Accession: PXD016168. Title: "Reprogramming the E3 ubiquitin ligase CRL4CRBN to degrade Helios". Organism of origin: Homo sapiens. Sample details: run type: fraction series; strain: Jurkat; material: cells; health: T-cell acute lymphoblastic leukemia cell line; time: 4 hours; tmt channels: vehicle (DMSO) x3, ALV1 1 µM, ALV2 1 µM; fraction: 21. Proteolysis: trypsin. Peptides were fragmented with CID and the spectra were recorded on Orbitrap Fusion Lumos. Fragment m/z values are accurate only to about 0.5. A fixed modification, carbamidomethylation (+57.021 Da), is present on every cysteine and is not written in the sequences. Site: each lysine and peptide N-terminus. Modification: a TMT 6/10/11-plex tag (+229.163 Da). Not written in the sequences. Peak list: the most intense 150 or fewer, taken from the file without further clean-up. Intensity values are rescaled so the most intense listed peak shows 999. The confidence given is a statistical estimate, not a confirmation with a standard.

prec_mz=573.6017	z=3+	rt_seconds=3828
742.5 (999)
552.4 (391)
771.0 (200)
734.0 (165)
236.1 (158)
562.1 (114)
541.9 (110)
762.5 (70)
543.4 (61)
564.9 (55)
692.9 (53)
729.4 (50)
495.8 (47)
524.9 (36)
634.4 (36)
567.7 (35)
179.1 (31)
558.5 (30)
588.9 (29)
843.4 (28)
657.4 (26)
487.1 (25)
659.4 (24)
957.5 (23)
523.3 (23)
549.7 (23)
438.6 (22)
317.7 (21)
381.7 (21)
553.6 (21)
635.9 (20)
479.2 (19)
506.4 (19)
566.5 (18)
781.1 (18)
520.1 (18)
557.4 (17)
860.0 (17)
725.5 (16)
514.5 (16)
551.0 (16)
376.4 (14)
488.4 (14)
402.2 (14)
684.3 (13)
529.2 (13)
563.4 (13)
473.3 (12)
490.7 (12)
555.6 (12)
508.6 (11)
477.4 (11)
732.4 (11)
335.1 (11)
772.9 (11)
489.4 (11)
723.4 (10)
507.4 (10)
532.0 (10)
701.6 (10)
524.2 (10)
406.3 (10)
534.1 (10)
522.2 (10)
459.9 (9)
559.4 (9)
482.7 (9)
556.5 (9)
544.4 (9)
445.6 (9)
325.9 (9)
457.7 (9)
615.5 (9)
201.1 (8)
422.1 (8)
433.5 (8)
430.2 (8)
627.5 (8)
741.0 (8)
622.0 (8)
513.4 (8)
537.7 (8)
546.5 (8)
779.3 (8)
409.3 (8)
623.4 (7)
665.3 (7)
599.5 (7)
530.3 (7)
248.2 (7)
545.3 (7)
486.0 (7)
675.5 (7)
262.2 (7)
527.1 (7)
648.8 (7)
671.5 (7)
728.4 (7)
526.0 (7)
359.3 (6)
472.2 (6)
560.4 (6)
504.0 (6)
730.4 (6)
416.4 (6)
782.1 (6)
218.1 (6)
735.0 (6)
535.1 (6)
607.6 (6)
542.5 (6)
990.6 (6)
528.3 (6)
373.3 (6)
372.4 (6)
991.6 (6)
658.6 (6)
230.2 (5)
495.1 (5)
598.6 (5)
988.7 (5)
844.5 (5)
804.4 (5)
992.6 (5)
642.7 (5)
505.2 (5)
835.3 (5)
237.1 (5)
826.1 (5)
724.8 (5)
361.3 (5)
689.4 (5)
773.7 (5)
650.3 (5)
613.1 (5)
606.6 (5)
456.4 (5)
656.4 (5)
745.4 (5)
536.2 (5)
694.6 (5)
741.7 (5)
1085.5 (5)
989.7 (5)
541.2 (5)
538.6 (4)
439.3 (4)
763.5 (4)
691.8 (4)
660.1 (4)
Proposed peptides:
- EFQQNNWHAVGC (confidence 0.99)
Chemical formula: C72[13C]4H108N21[15N]O22S; Calculated mass: 1717.7834 Da; Precursor error: -0.1 ppm; Intensity explained: 46%; Measured neutral mass: 1717.783 Da; Termini: one end was not made by the enzyme; Residues whose order the peaks leave open: E1-Q3
Ions assigned: 179.1 = y1; 236.1 = y2; 729.4 = y6; 843.4 = y7; 957.5 = y8; 634.4 = b3; 762.5 = b4; 495.8 = b6²⁺; 588.9 = b7²⁺; 657.4 = b8²⁺; 692.9 = b9²⁺; 742.5 = b10²⁺; 771.0 = b11²⁺; 567.7 = p-H2O³⁺; 730.4 = y6 iso1; 763.5 = b4 iso1; 844.5 = y7 iso1